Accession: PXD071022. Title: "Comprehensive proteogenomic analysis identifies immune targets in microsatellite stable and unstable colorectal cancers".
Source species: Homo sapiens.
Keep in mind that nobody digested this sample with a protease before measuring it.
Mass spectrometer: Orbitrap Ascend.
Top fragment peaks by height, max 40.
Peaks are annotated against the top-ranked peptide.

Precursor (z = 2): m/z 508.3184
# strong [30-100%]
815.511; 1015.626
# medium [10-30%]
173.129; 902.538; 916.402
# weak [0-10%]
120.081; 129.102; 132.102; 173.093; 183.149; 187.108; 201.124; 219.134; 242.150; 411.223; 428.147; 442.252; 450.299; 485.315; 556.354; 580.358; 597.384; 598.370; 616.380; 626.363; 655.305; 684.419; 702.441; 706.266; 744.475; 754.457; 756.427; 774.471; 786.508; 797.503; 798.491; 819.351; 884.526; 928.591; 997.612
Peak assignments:
- precursor, 1015.626
- y_7, 815.511
- a_2, 173.129
- b_2, 201.124
- y_6, 744.475
- b_7, 797.503
- b_8, 884.526
- y_5, 616.380
- y_7-NH3, 798.491
- y_8, 928.591
- y_2, 219.134
- y_1, 132.102
- y_5-H2O, 598.370
- b_5, 556.354
Proposed sequence: SIAKRLQSI
Certainty: 90%
Close rivals: LSAKQRLSL (5%)
The fragments do not clearly separate these candidates.
Formula: C44H82N14O13 | Precursor mass error: +3.6 ppm | Explained intensity: 69% | Cleavages seen: 7 of 8 | Protein: Fructose-bisphosphate aldolase A (ALDOA, P04075) | Location: 39-47 | Measured neutral mass: 1014.622 Da | Residues the ladder does not order: L6-Q7